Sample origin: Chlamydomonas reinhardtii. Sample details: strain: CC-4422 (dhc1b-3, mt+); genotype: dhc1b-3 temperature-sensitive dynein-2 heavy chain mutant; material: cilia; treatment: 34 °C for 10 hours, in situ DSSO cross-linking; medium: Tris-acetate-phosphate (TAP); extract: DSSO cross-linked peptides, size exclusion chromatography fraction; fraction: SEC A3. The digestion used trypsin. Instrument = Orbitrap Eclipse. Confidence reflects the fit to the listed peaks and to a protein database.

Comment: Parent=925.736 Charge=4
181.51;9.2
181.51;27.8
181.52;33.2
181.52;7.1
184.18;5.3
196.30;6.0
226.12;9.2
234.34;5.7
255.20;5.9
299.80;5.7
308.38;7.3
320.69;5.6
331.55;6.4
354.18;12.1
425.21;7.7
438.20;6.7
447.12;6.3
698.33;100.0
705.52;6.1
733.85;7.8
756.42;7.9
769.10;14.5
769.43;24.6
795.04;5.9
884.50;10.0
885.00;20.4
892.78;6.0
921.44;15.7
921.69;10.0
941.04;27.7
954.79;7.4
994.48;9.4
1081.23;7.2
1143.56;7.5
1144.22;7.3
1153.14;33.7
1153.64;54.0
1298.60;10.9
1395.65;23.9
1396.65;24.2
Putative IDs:
* TVESFKPPRVPSMLVVLPQQAPPSEDDPAGAGGGLR | 60%
* something unlisted | 40%
Observed mass: 3698.915 Da
Ion assignments:
181.51;9.2 n/a
181.51;27.8 n/a
181.52;33.2 n/a
181.52;7.1 n/a
184.18;5.3 n/a
196.30;6.0 n/a
226.12;9.2 int(PAG)
234.34;5.7 n/a
255.20;5.9 n/a
299.80;5.7 n/a
308.38;7.3 n/a
320.69;5.6 n/a
331.55;6.4 n/a
354.18;12.1 int(PQQ)
425.21;7.7 int(PQQA)
438.20;6.7 n/a
447.12;6.3 n/a
698.33;100.0 y15²⁺
705.52;6.1 n/a
733.85;7.8 y16²⁺
756.42;7.9 n/a
769.10;14.5 b21³⁺
769.43;24.6 b21³⁺ 13C
795.04;5.9 n/a
884.50;10.0 b16²⁺
885.00;20.4 b16²⁺ 13C
892.78;6.0 n/a
921.44;15.7 n/a
921.69;10.0 n/a
941.04;27.7 b17²⁺
954.79;7.4 n/a
994.48;9.4 n/a
1081.23;7.2 b31³⁺
1143.56;7.5 n/a
1144.22;7.3 n/a
1153.14;33.7 b21²⁺
1153.64;54.0 b21²⁺ 13C
1298.60;10.9 y14
1395.65;23.9 y15
1396.65;24.2 y15 13C